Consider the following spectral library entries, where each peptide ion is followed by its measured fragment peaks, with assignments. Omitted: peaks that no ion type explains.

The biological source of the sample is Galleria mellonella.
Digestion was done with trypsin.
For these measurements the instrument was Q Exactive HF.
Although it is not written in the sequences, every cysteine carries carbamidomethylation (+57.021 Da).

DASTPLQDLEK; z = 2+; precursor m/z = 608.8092
211.145|7 [internal PL]  244.093|4 [internal QD]  246.109|2 [a3]  256.093|37 [b3-H2O]  258.145|4 [y2-H2O]
274.104|10 [b3]  276.157|3 [y2]  339.203|11 [internal PLQ]  357.141|15 [b4-H2O]  357.179|6 [internal LQD]
389.240|8 [y3]  421.736|29 [y7 2+]  454.231|21 [internal PLQD]  463.256|3 [y8-H2O 2+]  472.258|3 [y8 2+]
486.222|3 [internal QDLE]  504.269|13 [y4]  567.316|9 [internal PLQDL]  614.315|4 [y5-H2O]  615.302|9 [y5-NH3]
632.327|19 [y5]  696.355|11 [internal PLQDLE]  745.412|18 [y6]  824.452|3 [y7-H2O]  825.444|4 [y7-NH3]
842.464|100 [y7]  943.513|11 [y8]  1030.545|12 [y9]
Probability: 99%

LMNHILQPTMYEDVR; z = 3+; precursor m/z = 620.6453
217.137|10 [a2]  224.115|6 [internal NH-CO]  245.131|4 [b2]  251.150|6 [internal HI]  252.109|13 [internal NH]
257.160|4 [y2-NH3]  274.188|100 [y2]  365.194|11 [internal NHI]  383.151|8 [internal MNH]  389.216|8 [y3]
468.240|20 [a4]  479.211|4 [b4-NH3]  496.236|26 [b4]  518.257|17 [y4]  581.325|16 [a5]
609.320|43 [b5]  681.322|54 [y5]  722.403|25 [b6]  812.362|53 [y6]  833.441|4 [b7-NH3]
850.466|29 [b7]  913.414|22 [y7]  992.449|16 [y8-H2O]  1010.462|39 [y8]
Probability: 99%

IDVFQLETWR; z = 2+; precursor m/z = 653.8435
201.124|29 [a2]  215.139|8 [internal LE-CO]  219.150|10 [internal VF-CO]  229.119|56 [b2]  243.134|7 [internal LE]
247.145|8 [internal VF]  276.134|26 [internal FQ]  300.195|11 [a3]  328.187|22 [b3]  361.198|11 [y2]
462.247|30 [y3]  591.288|39 [y4]  704.375|71 [y5]  814.422|18 [y6-H2O]  832.435|73 [y6]
979.503|100 [y7]  1078.572|27 [y8]  1193.596|48 [y9]
Probability: 99%

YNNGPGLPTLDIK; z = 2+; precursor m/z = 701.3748
215.139|6 [internal TL]  229.094|8 [internal NN]  250.119|6 [a2]  260.197|20 [y2]  261.088|12 [b2-NH3]
268.167|5 [internal PGL]  278.114|22 [b2]  286.116|4 [internal NNG]  375.131|9 [b3-NH3]  375.225|11 [y3]
392.158|4 [b3]  427.220|38 [internal PTLD]  477.286|8 [y9 2+]  488.311|6 [y4]  540.304|15 [internal PTLDI]
589.354|5 [y5]  668.405|6 [y6-H2O]  686.410|100 [y6]  699.316|3 [b7-NH3]  799.489|6 [y7]
856.514|10 [y8]  953.570|36 [y9]  1010.591|21 [y10]  1124.634|11 [y11]
Probability: 99%

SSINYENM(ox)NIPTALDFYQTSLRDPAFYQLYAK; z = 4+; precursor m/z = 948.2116
200.140|5 [y2-H2O]  218.150|13 [y2]  228.135|10 [internal IN]  262.086|15 [internal NM(ox)]  270.145|36 [b3-H2O]
278.115|5 [internal NY]  288.155|6 [b3]  292.129|9 [internal YQ]  376.130|13 [internal NM(ox)N]  381.214|25 [y3]
383.230|7 [internal IPTA]  402.200|16 [b4]  407.156|8 [internal NYE]  489.214|9 [internal NM(ox)NI]  494.298|14 [y4]
498.257|22 [internal PTALD]  505.172|7 [internal ENM(ox)N]  565.264|15 [b5]  622.358|7 [y5]  694.308|6 [b6]
785.421|12 [y6]  808.350|9 [b7]  836.942|6 [y14 2+]  870.112|11 [y22 3+]  900.969|7 [y15 2+]
901.471|8 [y15 2+ isotope]  938.357|6 [b8-NH3]  955.380|12 [b8]  982.503|13 [y16 2+]  1052.401|11 [b9-NH3]
1056.039|22 [y17 2+]  1069.427|21 [b9]  1100.581|31 [y9]  1113.551|27 [y18 2+]  1165.486|8 [b10-NH3]
1170.095|14 [y19 2+]  1182.511|19 [b10]  1205.620|17 [y20 2+]  1256.142|15 [y21 2+]  1295.662|19 [y22-H2O 2+]
1304.671|100 [y22 2+]  1672.885|6 [y14]
Probability: 99%